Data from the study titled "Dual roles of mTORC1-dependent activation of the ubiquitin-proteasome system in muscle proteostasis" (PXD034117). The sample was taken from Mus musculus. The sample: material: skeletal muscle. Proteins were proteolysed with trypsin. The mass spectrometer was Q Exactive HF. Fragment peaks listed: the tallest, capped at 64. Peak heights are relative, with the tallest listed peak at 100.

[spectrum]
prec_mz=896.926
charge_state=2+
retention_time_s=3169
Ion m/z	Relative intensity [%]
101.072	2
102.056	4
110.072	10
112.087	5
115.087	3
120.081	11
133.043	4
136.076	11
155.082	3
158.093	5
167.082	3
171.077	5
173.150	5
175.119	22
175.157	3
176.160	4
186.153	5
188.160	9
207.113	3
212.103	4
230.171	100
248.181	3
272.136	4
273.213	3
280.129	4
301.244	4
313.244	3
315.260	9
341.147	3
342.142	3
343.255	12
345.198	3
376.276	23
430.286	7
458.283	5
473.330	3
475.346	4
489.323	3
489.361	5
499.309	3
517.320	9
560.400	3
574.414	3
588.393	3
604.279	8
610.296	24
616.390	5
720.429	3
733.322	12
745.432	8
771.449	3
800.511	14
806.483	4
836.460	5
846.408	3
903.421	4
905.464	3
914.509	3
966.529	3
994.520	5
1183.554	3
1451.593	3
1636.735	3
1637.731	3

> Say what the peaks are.
102.056 [imm(E)], 112.087 [imm(R-17)], 120.081 [imm(F)], 133.043 [imm(C(cam))], 136.076 [imm(Y)], 158.093 [y1-17], 175.119 [y1], 230.171 [tag ion], 272.136 [y2-17], 315.260 [a1], 343.255 [b1], 430.286 [b2], 489.323 [a3], 499.309 [b3-18], 517.320 [b3], 588.393 [a4], 610.296 [y5], 616.390 [b4], 745.432 [b5], 905.464 [b6], 1183.554 [b8]

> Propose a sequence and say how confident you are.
{"(tmt)-LSSVEC(cam)YDSFSNR": "near certain, 99%"}

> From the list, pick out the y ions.
y1 and y5.

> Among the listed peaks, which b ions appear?
b1, b2, b3, b4, b5, b6 and b8.

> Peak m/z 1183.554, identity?
The ion at m/z 1183.554 is b8, corresponding to the first 8 residues (LSSVECYD), charge 1+.

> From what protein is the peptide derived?
Kelch-like protein 24 (Klhl24, Q8BRG6), residues 421 to 433.